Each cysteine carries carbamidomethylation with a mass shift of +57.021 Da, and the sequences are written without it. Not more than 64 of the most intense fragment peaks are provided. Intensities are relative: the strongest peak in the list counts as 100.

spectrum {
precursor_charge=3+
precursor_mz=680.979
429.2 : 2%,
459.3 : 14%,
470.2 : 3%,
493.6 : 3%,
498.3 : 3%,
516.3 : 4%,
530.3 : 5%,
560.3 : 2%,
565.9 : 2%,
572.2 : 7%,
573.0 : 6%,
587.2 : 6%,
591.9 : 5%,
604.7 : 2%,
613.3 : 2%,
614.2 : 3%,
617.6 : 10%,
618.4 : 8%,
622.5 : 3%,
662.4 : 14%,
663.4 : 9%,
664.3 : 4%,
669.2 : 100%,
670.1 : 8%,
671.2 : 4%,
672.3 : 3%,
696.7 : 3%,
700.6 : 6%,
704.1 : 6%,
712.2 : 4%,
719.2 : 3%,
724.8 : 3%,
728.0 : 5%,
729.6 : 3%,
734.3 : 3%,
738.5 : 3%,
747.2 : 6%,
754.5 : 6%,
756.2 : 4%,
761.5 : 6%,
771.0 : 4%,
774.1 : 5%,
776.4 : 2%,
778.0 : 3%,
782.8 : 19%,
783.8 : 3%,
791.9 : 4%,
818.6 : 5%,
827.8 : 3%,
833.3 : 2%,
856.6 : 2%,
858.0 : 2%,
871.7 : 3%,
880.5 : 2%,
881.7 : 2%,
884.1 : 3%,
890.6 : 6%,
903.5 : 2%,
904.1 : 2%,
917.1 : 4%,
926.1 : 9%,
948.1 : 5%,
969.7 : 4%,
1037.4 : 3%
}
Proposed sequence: ATASGGAALAS[Phospho]VENGSSAPSAGK
Certainty: 0.95
Mods: phosphorylation on S11 | Formula: C79H134N25O36P | Calculated monoisotopic mass: 2039.9161 Da | Matched intensity: 46% | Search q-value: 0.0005 | Neutral mass: 2039.915 Da | Order taken from the database: A1-A7, A8-N14, P19-K23
Peak identities: 459.3 = y5; 516.3 = b7; 530.3 = y6; 617.6 = y7; 662.4 = y14-18(2+); 669.2 = b15(2+); 761.5 = y9; 782.8 = b18-18(2+); 926.1 = y21-18(2+)

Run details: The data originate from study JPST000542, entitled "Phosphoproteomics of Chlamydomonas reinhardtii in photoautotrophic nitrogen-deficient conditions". Peptides were produced with trypsin as the protease. The instrument in this experiment was LTQ Orbitrap. Expect fragment mass errors of up to 0.5 m/z.